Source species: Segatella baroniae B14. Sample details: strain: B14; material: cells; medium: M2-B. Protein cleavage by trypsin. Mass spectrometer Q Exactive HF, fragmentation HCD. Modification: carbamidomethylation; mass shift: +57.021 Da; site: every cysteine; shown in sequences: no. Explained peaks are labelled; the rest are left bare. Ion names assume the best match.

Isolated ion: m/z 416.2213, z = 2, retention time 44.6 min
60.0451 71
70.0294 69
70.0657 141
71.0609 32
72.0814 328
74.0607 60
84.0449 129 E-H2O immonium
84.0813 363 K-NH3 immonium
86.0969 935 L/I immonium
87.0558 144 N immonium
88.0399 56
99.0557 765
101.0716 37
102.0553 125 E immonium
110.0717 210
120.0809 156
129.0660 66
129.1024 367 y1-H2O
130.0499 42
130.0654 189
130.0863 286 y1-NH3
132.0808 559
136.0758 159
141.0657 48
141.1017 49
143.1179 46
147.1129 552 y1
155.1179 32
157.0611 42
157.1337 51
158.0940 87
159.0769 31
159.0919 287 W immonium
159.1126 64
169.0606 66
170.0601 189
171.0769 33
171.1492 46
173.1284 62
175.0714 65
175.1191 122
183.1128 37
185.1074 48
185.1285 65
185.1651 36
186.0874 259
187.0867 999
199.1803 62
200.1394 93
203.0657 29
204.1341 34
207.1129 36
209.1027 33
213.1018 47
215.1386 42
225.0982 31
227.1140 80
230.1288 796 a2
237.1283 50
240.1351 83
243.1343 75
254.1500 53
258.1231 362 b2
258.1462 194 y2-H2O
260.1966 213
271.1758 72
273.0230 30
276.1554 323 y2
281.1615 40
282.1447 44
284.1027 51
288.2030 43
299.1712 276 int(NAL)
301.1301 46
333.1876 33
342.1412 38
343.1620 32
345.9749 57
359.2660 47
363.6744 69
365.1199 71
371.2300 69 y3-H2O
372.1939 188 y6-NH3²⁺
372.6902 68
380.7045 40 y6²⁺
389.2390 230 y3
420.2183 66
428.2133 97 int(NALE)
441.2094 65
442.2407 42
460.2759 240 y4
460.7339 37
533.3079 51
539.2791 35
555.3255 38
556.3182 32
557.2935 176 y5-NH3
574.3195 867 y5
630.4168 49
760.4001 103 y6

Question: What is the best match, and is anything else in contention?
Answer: AWNALEK
Certainty: very high, 99%